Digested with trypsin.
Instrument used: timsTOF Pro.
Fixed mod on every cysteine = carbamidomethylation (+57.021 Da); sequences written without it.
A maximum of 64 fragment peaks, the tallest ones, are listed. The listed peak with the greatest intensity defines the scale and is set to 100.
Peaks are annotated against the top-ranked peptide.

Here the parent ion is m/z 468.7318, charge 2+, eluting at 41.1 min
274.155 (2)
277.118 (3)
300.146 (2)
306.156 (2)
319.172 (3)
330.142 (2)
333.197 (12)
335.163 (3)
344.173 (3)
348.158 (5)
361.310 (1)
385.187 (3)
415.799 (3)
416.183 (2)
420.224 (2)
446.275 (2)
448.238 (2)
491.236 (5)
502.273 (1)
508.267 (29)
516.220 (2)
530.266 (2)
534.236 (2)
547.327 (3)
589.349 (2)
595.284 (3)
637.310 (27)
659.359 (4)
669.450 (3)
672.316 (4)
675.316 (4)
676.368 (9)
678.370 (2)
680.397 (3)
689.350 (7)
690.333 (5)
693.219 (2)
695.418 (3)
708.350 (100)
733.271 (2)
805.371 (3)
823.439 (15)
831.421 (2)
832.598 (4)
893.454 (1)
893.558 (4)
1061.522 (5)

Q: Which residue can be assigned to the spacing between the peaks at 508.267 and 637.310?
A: Gap 129.043: glutamate (E), residue mass 129.043.

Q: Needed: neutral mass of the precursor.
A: Neutral mass: 935.449 Da; formula: (m/z − 1.00728) × 2.

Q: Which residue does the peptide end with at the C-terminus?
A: R (arginine).

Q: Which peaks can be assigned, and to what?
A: internal-EF at 277.118, internal-AEF-H2O at 330.142, y2-NH3 at 344.173, internal-AEF at 348.158, y3-NH3 at 491.236, y3 at 508.267, internal-AEFW at 534.236, y4 at 637.310, y5-H2O at 690.333, y5 at 708.350

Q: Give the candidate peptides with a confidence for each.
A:
- DIAEFWR, strong
Probable second peptide in the scan: IFETLWK, charge 2, m/z 468.77; its peaks: y3 at 446.275, y4 at 547.327, y5 at 676.368, y6 at 823.439